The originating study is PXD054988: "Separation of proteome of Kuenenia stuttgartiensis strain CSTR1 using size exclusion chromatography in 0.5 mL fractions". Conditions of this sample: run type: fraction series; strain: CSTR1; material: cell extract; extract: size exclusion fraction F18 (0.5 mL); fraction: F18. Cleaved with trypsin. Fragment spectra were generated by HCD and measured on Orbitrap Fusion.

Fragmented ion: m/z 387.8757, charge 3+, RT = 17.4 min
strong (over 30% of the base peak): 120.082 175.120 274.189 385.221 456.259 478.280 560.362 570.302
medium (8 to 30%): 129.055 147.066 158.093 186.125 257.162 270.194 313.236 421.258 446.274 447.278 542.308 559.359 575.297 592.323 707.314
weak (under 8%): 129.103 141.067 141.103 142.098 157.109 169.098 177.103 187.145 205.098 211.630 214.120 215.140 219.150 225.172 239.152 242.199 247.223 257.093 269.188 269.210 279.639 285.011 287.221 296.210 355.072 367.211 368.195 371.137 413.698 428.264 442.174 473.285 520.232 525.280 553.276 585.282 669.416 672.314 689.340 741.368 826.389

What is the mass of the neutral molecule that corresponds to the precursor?
The m/z less the proton mass (1.00728), all multiplied by 3, is 1160.605 Da.

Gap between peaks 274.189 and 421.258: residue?
That is a gap of 147.069, so it matches phenylalanine (F) (residue mass 147.068).

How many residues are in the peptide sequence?
It contains 10 residues.

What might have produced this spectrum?
RLDANNGFVR (confident, 99%)

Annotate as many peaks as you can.
120.082  Imm-F
157.109  y1-H2O
158.093  y1-NH3
175.120  y1
177.103  int(GF-CO)
205.098  int(GF)
242.199  a2
257.162  y2-NH3
270.194  b2
274.189  y2
367.211  b3-H2O
368.195  b3-NH3
385.221  b3
421.258  y3
428.264  a4
456.259  b4
478.280  y4
542.308  a5
553.276  b5-NH3
570.302  b5
575.297  y5-NH3
592.323  y5
689.340  y6-NH3
741.368  b7

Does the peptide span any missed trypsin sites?
1 found, after R1.

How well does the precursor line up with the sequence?
The calculated m/z comes out at 387.8756, for an error of +0.2 ppm.

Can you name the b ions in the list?
b2, b3, b4, b5 and b7.